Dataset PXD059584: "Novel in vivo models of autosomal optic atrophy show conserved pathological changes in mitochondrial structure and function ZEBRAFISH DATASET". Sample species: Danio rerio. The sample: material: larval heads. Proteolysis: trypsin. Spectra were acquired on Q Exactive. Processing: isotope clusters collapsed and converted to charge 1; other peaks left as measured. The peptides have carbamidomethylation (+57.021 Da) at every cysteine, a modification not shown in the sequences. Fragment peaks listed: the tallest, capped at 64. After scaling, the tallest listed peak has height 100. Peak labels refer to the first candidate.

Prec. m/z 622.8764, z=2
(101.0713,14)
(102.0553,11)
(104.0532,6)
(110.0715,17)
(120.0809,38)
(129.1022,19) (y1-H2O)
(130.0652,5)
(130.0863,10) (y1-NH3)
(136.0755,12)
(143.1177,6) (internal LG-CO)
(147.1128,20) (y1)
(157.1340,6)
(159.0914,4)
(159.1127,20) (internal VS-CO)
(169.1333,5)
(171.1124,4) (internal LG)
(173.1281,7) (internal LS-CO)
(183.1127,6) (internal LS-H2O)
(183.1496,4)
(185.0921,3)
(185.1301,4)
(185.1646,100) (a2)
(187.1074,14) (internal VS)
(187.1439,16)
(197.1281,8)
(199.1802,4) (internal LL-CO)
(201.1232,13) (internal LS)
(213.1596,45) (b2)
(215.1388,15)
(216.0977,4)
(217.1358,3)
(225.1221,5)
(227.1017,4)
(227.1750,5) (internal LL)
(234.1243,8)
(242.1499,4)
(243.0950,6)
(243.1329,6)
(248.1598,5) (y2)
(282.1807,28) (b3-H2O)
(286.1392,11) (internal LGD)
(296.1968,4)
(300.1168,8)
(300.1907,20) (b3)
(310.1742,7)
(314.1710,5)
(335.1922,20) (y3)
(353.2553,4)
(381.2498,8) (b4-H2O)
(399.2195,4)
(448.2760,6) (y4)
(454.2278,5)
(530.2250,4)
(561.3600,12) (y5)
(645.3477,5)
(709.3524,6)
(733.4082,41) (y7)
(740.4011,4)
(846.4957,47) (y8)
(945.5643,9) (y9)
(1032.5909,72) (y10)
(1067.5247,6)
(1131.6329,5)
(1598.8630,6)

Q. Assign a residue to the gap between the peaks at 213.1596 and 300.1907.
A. For a gap of 87.0311, the match is serine (S), with residue mass 87.0320.

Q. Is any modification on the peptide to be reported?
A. The answer is no.

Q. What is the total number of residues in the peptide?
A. Length: 12 residues.

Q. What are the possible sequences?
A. {"LVSVLGDLLSTK": "99%"}